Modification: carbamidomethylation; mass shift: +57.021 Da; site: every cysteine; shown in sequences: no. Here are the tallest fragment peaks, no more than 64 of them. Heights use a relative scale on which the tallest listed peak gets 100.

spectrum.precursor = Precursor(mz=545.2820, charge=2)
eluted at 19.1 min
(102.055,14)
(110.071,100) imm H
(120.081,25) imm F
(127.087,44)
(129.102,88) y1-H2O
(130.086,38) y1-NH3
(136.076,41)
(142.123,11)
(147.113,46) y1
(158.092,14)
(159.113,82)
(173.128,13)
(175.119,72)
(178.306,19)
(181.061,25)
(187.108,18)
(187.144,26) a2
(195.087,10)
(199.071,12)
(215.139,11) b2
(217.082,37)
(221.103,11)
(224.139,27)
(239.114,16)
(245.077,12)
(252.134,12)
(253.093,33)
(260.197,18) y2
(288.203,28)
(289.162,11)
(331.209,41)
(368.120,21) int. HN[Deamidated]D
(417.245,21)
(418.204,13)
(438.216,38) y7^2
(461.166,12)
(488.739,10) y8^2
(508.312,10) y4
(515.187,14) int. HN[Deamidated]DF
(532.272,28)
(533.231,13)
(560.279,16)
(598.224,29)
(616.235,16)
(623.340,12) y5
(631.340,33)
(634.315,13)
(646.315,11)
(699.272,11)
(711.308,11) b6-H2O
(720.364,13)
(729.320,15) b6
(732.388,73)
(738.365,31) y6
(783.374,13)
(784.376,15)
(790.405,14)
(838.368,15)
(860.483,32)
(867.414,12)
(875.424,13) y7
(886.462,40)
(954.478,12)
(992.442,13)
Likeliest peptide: LTHN[Deamidated]DFTLK
Estimated probability: 0.99
Competing matches: n/a
Elemental formula: C49H76N12O16 | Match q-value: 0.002 | Organism: Scylla paramamosain | Residues whose order the peaks leave open: none

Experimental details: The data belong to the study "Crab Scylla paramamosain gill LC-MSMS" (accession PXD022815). The biological material was derived from Scylla paramamosain. Digested with trypsin. Acquisition details: instrument Orbitrap Fusion Lumos, fragmentation HCD.